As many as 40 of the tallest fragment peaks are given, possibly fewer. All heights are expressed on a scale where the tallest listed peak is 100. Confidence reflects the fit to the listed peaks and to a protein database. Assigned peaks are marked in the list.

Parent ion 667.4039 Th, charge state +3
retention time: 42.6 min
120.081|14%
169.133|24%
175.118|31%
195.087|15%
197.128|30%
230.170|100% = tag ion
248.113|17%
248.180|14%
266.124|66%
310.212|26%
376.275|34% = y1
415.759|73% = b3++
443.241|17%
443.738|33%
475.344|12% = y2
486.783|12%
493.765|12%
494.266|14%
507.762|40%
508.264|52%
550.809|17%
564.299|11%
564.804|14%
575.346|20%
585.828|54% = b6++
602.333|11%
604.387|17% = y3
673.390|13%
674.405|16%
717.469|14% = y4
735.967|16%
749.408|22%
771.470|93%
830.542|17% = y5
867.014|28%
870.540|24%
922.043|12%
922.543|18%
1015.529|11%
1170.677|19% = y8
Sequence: [TMT6plex]-QK[TMT6plex]DPQDILEVK[TMT6plex] (confident)
PTMs: a TMT 6/10/11-plex tag on the N-terminus, a TMT 6/10/11-plex tag on K2 and a TMT 6/10/11-plex tag on K11
Monoisotopic mass: 1999.1922 Da
Precursor error: -1.2 ppm
Share of listed intensity explained: 31%
Protein match: Protein MCM10 homolog (MCM10, Q7L590)
Residues the ladder does not order: Q1-D3, P4-D6

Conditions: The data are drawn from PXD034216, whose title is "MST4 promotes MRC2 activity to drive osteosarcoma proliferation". Species sampled: Homo sapiens. Digestion: trypsin. Spectra were acquired by HCD fragmentation; the instrument was Orbitrap Fusion.